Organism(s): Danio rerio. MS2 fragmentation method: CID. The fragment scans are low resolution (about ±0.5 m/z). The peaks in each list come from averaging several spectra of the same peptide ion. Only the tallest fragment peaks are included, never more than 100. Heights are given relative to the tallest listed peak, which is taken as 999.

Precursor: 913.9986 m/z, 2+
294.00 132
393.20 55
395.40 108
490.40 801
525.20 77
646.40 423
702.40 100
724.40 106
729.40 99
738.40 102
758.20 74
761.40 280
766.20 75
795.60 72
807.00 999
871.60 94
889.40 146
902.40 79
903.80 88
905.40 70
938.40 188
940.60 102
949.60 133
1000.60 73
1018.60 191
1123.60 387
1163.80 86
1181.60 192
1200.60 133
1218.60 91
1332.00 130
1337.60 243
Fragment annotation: 393.20 = y3; 490.40 = y4; 646.40 = y6; 761.40 = y7; 889.40 = y8; 1018.60 = y9; 1218.60 = y11; 1332.00 = y12; 807.00 = y15(2+); 738.40 = b7; 938.40 = b9; 1181.60 = b11; 1337.60 = b13; 871.60 = y8-H2O; 1000.60 = y9-H2O; 1200.60 = y11-H2O; 294.00 = y2 or b3-H2O
Assignment: VDPLAIEAEKDGVPVFK
Probability: 99%
Mods: none | Formula: C84H135N19O26 | Calculated mass: 1825.9826 Da | Stretches of unproven order: V1-D2, P3-A5, G12-V13, V15-K17